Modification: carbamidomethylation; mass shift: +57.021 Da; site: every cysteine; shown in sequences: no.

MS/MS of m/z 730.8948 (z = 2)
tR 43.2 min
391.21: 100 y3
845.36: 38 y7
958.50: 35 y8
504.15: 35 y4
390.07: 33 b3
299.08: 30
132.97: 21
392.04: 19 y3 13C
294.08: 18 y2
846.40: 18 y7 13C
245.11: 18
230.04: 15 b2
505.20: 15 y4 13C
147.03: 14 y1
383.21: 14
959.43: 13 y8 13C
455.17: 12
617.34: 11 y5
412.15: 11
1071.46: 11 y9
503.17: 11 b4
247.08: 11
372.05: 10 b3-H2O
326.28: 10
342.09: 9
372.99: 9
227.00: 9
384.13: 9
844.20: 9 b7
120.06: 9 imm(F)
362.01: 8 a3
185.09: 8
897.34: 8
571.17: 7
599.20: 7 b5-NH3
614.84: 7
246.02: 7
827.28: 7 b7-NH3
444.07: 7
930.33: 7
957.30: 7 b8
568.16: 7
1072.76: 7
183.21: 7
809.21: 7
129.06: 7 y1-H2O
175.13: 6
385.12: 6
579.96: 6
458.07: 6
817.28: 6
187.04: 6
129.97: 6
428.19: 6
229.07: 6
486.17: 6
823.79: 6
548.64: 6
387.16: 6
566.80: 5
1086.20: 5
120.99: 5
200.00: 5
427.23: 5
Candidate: DNCLLDLLLPFK, probability 99%
PTMs: only the fixed ones
Formula: C67H109N15O19S
Calculated monoisotopic mass: 1459.7745 Da
Mass error: +0.4 ppm
Cleavages seen: 9 of 11
Source protein: Uncharacterized protein (Dmel\CG4554, Q9W246)
Residues: 1888-1899
Species: Drosophila melanogaster
Observed mass: 1459.775 Da
Order not fixed by the main ion series: D1-N2, D6-L7

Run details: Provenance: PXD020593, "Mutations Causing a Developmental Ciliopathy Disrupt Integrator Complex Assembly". The study's record names Drosophila melanogaster and Homo sapiens. Proteolysis was carried out with trypsin. Instrument used: Orbitrap Fusion. Fragments were measured at unit resolution, so match them within 0.5 m/z.